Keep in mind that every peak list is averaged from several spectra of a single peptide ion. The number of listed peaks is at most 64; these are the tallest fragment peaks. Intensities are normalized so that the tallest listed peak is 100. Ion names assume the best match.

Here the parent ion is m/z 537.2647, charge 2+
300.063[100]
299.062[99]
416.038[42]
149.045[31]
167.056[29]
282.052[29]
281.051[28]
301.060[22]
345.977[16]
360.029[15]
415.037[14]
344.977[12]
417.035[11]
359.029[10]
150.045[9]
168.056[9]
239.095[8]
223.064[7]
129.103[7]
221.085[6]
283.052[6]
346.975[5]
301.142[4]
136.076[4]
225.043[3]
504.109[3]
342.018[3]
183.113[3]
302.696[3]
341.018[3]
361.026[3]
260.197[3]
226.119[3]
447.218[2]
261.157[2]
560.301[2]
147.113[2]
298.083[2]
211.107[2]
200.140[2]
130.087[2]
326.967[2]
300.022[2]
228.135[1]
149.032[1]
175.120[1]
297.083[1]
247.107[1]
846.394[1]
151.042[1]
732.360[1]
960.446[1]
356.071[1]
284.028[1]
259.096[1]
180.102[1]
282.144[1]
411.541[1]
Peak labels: 129.103 is y1-H2O | 447.218 is y4 | 261.157 is y2 | 560.301 is y5 | 147.113 is y1 | 211.107 is b2-NH3 | 200.140 is a2 | 130.087 is y1-NH3 | 228.135 is b2 | 846.394 is y8 | 732.360 is y7 | 960.446 is y9
Putative peptide: LNNGDLGENK
ID confidence: fairly confident, 90%
Alternative assignments: nothing close
Mods: none | Molecular formula: C43H72N14O18 | Calculated monoisotopic mass: 1072.5149 Da | Explained intensity: 4% | From protein: Pyruvate kinase I (pykF, P0AD61) | Organism: Escherichia coli | Residues whose order the peaks leave open: G4-D5, G7-E8

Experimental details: Species of origin: Escherichia coli. Fragmentation: HCD.